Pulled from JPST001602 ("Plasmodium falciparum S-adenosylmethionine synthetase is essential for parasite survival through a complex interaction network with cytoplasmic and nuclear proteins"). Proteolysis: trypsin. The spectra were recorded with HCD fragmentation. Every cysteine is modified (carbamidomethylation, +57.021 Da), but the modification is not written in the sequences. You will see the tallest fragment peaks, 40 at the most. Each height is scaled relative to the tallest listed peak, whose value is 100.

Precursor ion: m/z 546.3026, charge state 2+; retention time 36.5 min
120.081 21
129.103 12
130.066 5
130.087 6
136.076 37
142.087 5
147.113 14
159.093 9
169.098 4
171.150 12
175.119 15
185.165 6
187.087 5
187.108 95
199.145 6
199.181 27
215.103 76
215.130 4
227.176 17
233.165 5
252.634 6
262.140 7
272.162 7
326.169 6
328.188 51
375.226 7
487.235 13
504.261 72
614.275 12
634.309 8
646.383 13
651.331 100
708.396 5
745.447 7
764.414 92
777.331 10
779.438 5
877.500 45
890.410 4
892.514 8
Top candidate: DVILFPTMR
ID confidence: 0.99
Also possible: -
Elemental formula: C50H82N12O13S
Precursor mass error: +5.6 ppm
Bonds covered: 5 of 8
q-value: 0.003
What each peak is:
imm(F)	120.081
y(1)	175.119
a(2)	187.108
int. IL-28	199.181
b(2)	215.103
int. IL	227.176
y(4)^2+	252.634
y(5)^2+	326.169
b(3)	328.188
y(4)-17	487.235
y(4)	504.261
y(5)-17	634.309
y(5)	651.331
y(6)	764.414
y(7)	877.500